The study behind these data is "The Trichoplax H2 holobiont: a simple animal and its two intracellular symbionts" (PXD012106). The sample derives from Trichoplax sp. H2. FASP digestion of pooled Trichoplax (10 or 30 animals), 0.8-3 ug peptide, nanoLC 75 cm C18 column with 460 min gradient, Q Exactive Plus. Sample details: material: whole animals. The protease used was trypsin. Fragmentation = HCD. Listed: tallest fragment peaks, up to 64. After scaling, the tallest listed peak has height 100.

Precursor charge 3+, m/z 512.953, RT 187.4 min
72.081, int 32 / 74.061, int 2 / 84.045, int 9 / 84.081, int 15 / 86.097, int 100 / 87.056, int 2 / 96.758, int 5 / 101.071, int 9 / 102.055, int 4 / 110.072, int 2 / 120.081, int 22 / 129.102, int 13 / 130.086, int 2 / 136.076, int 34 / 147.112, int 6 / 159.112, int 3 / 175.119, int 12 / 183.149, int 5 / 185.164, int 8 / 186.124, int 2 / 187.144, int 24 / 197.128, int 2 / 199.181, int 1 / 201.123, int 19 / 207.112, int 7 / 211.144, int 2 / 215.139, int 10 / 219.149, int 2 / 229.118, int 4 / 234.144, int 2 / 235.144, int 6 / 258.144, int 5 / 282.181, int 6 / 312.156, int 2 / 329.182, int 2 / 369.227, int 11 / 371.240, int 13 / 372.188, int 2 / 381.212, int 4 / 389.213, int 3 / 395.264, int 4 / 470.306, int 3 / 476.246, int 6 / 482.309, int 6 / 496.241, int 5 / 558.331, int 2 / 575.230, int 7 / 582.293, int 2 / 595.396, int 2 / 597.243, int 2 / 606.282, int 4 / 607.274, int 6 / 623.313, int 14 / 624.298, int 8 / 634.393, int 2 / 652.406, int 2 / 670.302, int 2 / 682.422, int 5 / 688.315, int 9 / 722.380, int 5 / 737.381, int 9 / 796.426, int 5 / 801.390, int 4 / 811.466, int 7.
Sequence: EKPLALYVFSNQK 99%
Share of listed intensity explained: 59% | Backbone bonds with an ion: 7 of 12 | Source protein: Aldehyde dehydrogenase (TRIADDRAFT_59449, B3S5R6) | Protein positions: 391-403 | Neutral mass: 1535.837 Da
Fragment matches:
86.097 → immonium L/I
136.076 → immonium Y
72.081 → immonium V
120.081 → immonium F
84.081 → immonium K-NH3
623.313 → y5
129.102 → y1-H2O
84.045 → immonium E-H2O
101.071 → immonium Q
147.112 → y1
476.246 → y4
282.181 → internal-PLA
258.144 → b2
722.380 → y6
183.149 → internal-PL-CO
395.264 → internal-PLAL
102.055 → a1
606.282 → y5-NH3
389.213 → y3
634.393 → b6-H2O
558.331 → internal-PLALY
87.056 → immonium N
130.086 → y1-NH3
74.061 → y1^2+
652.406 → b6
211.144 → internal-PL
372.188 → y3-NH3
Probably mixed in: KSEDDLLLQDFSK [z=3] - y2 234.144, y3 381.212, y4 496.241, b5 575.230, y5 624.298, b6 688.315, y6 737.381